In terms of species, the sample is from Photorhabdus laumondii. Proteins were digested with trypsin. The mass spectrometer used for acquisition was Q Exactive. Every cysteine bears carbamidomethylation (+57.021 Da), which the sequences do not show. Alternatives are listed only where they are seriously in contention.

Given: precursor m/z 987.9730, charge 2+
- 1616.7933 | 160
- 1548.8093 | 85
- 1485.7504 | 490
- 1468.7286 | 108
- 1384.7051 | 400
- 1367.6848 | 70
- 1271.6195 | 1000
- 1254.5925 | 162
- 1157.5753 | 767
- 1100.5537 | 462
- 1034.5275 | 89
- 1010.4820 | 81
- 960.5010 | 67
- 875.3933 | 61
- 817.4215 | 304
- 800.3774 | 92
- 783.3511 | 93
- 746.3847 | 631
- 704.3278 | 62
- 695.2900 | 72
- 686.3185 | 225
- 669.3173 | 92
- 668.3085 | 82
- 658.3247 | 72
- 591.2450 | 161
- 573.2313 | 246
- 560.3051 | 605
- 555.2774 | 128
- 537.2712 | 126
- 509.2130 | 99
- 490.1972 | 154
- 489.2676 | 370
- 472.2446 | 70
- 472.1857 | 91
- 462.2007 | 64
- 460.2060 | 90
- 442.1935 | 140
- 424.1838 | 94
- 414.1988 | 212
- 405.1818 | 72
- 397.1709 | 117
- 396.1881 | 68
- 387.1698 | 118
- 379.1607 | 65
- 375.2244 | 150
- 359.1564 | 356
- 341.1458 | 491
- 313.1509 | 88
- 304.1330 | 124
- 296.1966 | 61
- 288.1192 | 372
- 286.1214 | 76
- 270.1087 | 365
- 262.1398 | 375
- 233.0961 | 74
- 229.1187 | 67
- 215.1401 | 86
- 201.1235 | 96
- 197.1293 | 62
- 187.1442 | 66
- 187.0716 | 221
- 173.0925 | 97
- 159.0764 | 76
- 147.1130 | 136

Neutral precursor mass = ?
The value is 1973.931 Da, the product of (m/z − 1.00728) and 2.

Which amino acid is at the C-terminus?
Lysine, written K.

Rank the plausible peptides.
GETAMTINGPWAWANIDK (0.99)

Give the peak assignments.
147.1130 y1, 159.0764 a2, 173.0925 TA internal, 187.0716 b2, 187.1442 TI-CO internal, 197.1293 TI-H2O internal, 201.1235 ID-CO internal, 215.1401 TI internal, 229.1187 ID internal, 233.0961 MT internal, 262.1398 y2, 270.1087 b3-H2O, 286.1214 TAM-H2O internal, 288.1192 b3, 304.1330 TAM internal, 341.1458 b4-H2O, 359.1564 b4, 375.2244 y3, 405.1818 TAMT internal, 414.1988 ANID internal, 462.2007 a5, 472.1857 b5-H2O, 472.2446 y4-NH3, 489.2676 y4, 490.1972 b5, 560.3051 y5, 573.2313 b6-H2O, 591.2450 b6, 686.3185 b7-H2O, 704.3278 b7, 746.3847 y6, 817.4215 y7, 875.3933 b9, 1100.5537 y9, 1157.5753 y10, 1254.5925 y11-NH3, 1271.6195 y11, 1367.6848 y12-NH3, 1384.7051 y12, 1468.7286 y13-NH3, 1485.7504 y13, 1616.7933 y14